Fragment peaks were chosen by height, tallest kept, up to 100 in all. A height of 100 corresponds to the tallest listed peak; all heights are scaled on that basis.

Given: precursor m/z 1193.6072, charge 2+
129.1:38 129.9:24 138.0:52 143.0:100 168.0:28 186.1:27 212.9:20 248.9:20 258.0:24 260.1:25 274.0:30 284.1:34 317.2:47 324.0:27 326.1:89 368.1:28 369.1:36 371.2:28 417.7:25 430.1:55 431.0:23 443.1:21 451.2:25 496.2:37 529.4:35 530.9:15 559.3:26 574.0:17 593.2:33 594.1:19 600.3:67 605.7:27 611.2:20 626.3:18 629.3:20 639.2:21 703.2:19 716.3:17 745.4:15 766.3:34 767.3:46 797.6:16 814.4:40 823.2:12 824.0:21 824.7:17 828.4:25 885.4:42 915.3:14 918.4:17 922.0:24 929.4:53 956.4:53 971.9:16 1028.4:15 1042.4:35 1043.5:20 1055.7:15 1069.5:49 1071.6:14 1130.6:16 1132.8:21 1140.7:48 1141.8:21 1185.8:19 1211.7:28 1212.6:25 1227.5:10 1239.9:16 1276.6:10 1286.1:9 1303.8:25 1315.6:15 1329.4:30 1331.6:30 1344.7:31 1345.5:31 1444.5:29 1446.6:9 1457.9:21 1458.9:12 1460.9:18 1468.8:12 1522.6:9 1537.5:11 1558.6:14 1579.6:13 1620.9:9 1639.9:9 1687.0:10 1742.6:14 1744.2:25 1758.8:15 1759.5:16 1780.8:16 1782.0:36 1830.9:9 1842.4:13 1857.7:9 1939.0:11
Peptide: N(deam)GLLTEHYIC(cam)EINGQNVIGLK
Confidence in the match: strong
Chemical formula: C104H168N28O34S; Monoisotopic mass: 2385.1998 Da; Mass error: +0.0 ppm; Bonds covered: 11 of 20; Source protein: Sdcbp protein (sdcbp2, Q803J6); Protein positions: 231-251; Species: Danio rerio; Neutral mass: 2385.200 Da; Stretches of unproven order: N1-E6, C10-E11, G14-N16, L20-K21
Ions assigned: y1-H2O 129.1, y2 260.1, y3 317.2, a4 371.2, y4 430.1, y5 529.4, b6-H2O 611.2, b6 629.3, b7 766.3, y8 828.4, b8 929.4, b9 1042.4, b9 iso1 1043.5, b11 1331.6, y12 1344.7, y12 iso1 1345.5, b12 1444.5, b13 1558.6, y14 1620.9, b16 1857.7

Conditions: The material is from Danio rerio. The digestion used trypsin. Peptides were fragmented with HCD and the spectra were recorded on LTQ Orbitrap. Expect fragment mass errors of up to 0.5 m/z.